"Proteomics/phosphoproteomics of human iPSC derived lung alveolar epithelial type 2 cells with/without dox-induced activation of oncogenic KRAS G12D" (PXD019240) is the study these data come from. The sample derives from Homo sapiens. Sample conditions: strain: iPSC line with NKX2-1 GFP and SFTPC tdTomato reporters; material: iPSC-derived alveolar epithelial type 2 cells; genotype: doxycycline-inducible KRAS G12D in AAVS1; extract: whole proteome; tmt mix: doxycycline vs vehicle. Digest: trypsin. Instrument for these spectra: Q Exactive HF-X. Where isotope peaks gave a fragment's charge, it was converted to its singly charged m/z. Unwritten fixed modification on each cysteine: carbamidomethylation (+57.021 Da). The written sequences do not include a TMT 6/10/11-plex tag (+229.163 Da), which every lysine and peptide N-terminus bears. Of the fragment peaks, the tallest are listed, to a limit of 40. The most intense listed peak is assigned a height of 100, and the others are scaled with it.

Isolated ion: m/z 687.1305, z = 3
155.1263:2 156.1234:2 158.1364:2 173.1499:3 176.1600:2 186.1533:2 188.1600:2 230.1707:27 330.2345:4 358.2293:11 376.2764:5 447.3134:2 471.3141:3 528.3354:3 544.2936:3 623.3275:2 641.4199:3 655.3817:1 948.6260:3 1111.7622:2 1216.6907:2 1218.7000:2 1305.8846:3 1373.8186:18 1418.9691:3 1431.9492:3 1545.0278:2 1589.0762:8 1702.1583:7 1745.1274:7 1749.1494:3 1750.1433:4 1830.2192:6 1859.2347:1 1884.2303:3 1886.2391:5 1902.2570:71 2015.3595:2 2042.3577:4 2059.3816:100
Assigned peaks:
376.2764  y1 +K
948.6260  y4 +TNK
1305.8846  y5 +K
1418.9691  y6 +I
1589.0762  y8 +GI
1702.1583  y9 +I
358.2293  b1 +Q
471.3141  b2 +I
528.3354  b3 +G
641.4199  b4 +I
1111.7622  b6 +IK
330.2345  a1
2059.3816  precursor
230.1707  tag ion
Possible sequences:
* QIGIIKTNKK [0.99]
Calculated monoisotopic mass: 2058.3700 Da | Bond coverage: 7 of 9 | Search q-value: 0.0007 | Stretches of unproven order: T7-K9